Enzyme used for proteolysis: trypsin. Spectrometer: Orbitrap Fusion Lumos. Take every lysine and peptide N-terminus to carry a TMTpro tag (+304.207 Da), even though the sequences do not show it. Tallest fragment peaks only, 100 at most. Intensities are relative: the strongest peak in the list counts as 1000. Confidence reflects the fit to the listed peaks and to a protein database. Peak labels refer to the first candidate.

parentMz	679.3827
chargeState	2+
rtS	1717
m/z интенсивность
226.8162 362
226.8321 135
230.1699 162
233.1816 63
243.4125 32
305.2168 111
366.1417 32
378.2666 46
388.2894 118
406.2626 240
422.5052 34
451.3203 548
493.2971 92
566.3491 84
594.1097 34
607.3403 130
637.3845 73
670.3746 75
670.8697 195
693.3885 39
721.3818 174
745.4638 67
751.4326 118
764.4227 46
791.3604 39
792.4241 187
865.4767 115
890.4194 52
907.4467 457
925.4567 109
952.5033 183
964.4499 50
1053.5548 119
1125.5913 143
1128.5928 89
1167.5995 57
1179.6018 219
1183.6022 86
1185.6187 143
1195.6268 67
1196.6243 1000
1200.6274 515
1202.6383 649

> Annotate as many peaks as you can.
intact tag (305.2168), a1 (378.2666), b1 (406.2626), y1 (451.3203), b2 (493.2971), y2 (566.3491), b3 (607.3403), y3 (637.3845), prec-H2O++ (670.3746), prec-NH3++ (670.8697), a4 (693.3885), b4 (721.3818), y4 (751.4326), a5 (764.4227), b5 (792.4241), y5 (865.4767), b6-NH3 (890.4194), b6 (907.4467), y6 (952.5033)

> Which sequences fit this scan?
#1 TSNNADK (0.99)

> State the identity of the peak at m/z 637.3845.
The ion at m/z 637.3845 is y3, corresponding to the last 3 residues (ADK), charge 1+.